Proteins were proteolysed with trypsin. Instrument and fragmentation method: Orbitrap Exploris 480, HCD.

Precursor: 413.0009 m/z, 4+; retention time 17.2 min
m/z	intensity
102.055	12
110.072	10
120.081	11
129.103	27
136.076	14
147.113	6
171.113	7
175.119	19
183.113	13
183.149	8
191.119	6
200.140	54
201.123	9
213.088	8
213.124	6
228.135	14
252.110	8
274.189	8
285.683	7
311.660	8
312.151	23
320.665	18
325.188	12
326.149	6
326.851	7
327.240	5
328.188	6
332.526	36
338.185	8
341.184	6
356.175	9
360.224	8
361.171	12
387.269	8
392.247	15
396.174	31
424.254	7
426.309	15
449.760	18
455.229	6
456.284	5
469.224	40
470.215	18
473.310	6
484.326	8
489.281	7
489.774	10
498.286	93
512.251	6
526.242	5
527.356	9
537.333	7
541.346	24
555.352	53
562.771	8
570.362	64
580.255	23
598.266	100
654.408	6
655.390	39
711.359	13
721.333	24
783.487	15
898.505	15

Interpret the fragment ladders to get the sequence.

Given a precursor m/z of 413.0009 and a charge of 4+, the neutral mass equals 1647.974 Da.

y fragments, read from the C-terminus, starting with one water and one proton (19.018):
y1 175.119: +156.101 = R
y2 274.189: +99.070 = V
y3 387.269: +113.080 = L/I
y4 484.326: +97.057 = P
y5 541.346: +57.020 = G
y6 655.390: +114.044 = N
y7 783.487: +128.097 = K
y8 898.505: +115.018 = D
Between the last y ion and the whole peptide (MH+): 750.48 = a gap, not read here

Reading the b ions from the N-terminus, with a proton (1.007) as the start:
b 327.240: +326.233 = a gap, not read here
b 426.309: +99.069 = V
b 555.352: +129.043 = E

Given the precursor mass, the b ion at 555.352 and the y ion at 898.505 break bonds that are 196.13 apart: perhaps P + V (order unknown)

Combined: (326.233 Da)VE(196.13 Da)DKNGPLVR. These steps give only the mass of each gap. Leu and Ile weigh the same, so both are written L.

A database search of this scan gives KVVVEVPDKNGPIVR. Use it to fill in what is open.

KVV weighs 326.232, for the gap of 326.233.
VP weighs 196.121, for the gap of 196.13.
The whole peptide comes to 1647.967 Da, against 1647.974 measured.

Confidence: 99%
Assignments: y9^2 at 498.286; b5 at 555.352; y6 at 655.390; y9^3 at 332.526; y5 at 541.346; y1 at 175.119; y8^2 at 449.760; y7^2 at 392.247; b4 at 426.309; y8 at 898.505; y7 at 783.487; imm E at 102.055; y9-17^2 at 489.774; a5 at 527.356; y4 at 484.326; y2 at 274.189; y3 at 387.269; int. PDKNG at 512.251; int. PDKN at 455.229; int. VVE at 328.188; int. PDK at 341.184; b3 at 327.240
Probable second peptide in the scan: AFHNPTPLNVK (3+), giving y1 at 147.113; b3 at 356.175; y3 at 360.224; b4 at 470.215; y4 at 473.310; y5 at 570.362